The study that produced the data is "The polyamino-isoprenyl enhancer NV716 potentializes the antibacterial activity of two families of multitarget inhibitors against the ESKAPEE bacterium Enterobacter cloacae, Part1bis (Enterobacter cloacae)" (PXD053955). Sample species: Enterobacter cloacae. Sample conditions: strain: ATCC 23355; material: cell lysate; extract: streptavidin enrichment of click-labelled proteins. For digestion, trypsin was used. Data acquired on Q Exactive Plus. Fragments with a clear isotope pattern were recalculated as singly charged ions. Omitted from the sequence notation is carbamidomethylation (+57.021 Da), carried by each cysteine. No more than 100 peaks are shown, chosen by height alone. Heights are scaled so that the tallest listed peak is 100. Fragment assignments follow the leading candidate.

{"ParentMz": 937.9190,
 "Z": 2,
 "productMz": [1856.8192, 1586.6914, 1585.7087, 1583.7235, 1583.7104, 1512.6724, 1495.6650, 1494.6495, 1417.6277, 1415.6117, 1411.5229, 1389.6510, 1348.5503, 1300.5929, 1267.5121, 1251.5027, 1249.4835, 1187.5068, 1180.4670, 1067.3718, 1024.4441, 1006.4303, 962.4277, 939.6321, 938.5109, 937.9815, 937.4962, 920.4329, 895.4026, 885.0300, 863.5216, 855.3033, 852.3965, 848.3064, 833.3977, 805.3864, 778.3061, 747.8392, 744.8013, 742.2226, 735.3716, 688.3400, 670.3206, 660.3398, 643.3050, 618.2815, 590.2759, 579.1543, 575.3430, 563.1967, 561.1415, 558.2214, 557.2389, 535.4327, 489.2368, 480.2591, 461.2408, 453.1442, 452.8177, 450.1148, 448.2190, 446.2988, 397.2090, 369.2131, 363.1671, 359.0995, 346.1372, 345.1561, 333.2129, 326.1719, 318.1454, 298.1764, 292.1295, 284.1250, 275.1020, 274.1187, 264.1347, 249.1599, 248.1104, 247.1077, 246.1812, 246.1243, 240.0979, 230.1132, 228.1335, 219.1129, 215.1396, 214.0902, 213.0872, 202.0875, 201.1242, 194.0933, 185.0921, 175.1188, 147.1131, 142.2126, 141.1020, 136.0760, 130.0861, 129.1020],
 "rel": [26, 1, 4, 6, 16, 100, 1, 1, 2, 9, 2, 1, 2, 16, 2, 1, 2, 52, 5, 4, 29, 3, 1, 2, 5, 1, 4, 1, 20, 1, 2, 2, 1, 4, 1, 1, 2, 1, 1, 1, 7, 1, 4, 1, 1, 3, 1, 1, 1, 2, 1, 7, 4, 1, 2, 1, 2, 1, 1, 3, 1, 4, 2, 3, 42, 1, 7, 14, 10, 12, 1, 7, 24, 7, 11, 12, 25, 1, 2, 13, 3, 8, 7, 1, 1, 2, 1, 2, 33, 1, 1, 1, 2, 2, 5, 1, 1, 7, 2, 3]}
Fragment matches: 147.1131 (y1); 246.1812 (y2); 333.2129 (y3); 446.2988 (y4); 575.3430 (y5); 735.3716 (y6); 895.4026 (y7); 1024.4441 (y8); 1187.5068 (y9); 1300.5929 (y10); 1415.6117 (y11); 1512.6724 (y12); 1583.7104 (y13); 292.1295 (b2); 363.1671 (b3); 129.1020 (y1-H2O); 130.0861 (y1-NH3); 1006.4303 (y8-H2O); 1494.6495 (y12-H2O); 747.8392 (y12-H2O++); 274.1187 (b2-H2O); 275.1020 (b2-NH3); 345.1561 (b3-H2O); 346.1372 (b3-NH3); 557.2389 (b5-H2O); 558.2214 (b5-NH3); 670.3206 (b6-H2O); 962.4277 (b8-H2O); 1411.5229 (b11-H2O); 264.1347 (a2); 185.0921 (int. PD-CO); 201.1242 (int. LS); 213.0872 (int. PD); 284.1250 (int. APD); 326.1719 (int. PDI); 397.2090 (int. APDI); 450.1148 (int. ECC); 453.1442 (int. YEC); 489.2368 (int. PDIY); 563.1967 (int. CCEL); 579.1543 (int. ECCE); 618.2815 (int. PDIYE); 778.3061 (int. PDIYEC); 136.0760 (immonium Y); 214.0902 (int. PD iso1); 1495.6650 (y12-H2O iso1)
Rank 1: QYAPDIYECCELSVK
P(correct): 99%
Other possibilities: none in contention
Elemental formula: C81H123N19O28S2
Monoisotopic mass: 1873.8226 Da
Precursor error: +0.4 ppm
Share of listed intensity explained: 79%
Bond coverage: 13 of 14
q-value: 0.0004
Taxon: Enterobacter cloacae
Order not fixed by the main ion series: Q1-Y2